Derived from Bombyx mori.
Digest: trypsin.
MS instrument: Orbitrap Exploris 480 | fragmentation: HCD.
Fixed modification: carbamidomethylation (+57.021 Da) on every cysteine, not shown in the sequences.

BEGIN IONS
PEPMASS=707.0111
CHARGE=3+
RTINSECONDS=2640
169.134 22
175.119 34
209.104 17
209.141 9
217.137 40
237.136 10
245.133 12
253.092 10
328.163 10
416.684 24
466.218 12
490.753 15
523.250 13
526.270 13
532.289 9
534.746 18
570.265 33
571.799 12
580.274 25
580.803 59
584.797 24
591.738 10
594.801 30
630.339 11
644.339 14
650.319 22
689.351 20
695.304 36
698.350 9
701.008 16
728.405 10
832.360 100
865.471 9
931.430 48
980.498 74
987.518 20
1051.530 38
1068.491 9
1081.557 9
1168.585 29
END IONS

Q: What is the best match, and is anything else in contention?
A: EFVRPVHDAHVHDEFER, 99%

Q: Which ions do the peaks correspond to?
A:
m/z 175.119: y1
m/z 580.274: y4
m/z 695.304: y5
m/z 832.360: y6
m/z 416.684: y6 2+
m/z 931.430: y7
m/z 466.218: y7 2+
m/z 1068.491: y8
m/z 534.746: y8 2+
m/z 570.265: y9 2+
m/z 532.289: b4
m/z 728.405: b6
m/z 865.471: b7
m/z 980.498: b8
m/z 490.753: b8 2+
m/z 1051.530: b9
m/z 526.270: b9 2+
m/z 594.801: b10 2+
m/z 644.339: b11 2+
m/z 701.008: precursor-H2O 3+
m/z 209.104: internal AH
m/z 209.141: internal VH-CO
m/z 237.136: internal VH
m/z 253.092: internal HD

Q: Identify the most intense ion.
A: The peak at m/z 832.360 belongs to y6, i.e. the last 6 residues (HDEFER), charge 1+.

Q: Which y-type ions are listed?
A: y1, y4, y5, y6, y7, y8 and y9.